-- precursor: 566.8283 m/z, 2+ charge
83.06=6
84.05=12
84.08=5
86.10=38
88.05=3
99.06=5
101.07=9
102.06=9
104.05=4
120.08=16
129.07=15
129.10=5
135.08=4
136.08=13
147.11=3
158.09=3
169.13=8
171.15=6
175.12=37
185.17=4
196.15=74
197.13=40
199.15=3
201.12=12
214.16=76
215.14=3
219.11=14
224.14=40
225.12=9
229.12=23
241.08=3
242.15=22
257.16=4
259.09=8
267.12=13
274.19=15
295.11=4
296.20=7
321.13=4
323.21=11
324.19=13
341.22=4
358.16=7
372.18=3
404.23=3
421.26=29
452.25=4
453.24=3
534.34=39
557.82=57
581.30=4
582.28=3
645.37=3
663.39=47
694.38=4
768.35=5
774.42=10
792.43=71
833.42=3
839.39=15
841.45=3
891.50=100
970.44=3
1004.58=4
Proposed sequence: QIVEELFVR
Confidence: 99%
Mods: none | Molecular formula: C52H85N13O15 | Calculated mass: 1131.6288 Da | Intensity explained: 74% | Bond coverage: 8 of 8 | From protein: UV-stimulated scaffold protein A (UVSSA, Q2YD98)
Peak annotations: 891.50 y7; 214.16 a2; 792.43 y6; 557.82 precursor-H2O 2+; 663.39 y5; 224.14 b2-H2O; 534.34 y4; 86.10 imm L/I; 175.12 y1; 421.26 y3; 229.12 VE internal; 242.15 b2; 120.08 imm F; 274.19 y2; 324.19 b3-NH3; 84.05 imm E-H2O; 201.12 VE-CO internal; 323.21 b3-H2O; 774.42 y6-H2O; 101.07 a1; 225.12 b2-NH3; 102.06 imm E; 259.09 EE internal; 358.16 VEE internal; 1004.58 y8; 257.16 y2-NH3; 452.25 b4-H2O; 581.30 b5-H2O; 341.22 b3; 694.38 b6-H2O; 453.24 b4-NH3; 404.23 y3-NH3; 158.09 y1-NH3; 372.18 EEL internal; 645.37 y5-H2O; 841.45 b7-H2O; 241.08 EE-H2O internal; 582.28 b5-NH3

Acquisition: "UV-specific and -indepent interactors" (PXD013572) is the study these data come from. organism=Homo sapiens. Conditions of this sample: strain: U2OS Flp-In/T-REx; material: cells, chromatin-enriched fraction; treatment: UV-C irradiation; dose: 20 J/m2; time: 1 h after UV; medium: DMEM with 10% fetal bovine serum. Peptides were generated by digestion with trypsin. MS/MS on Q Exactive, fragmentation by HCD.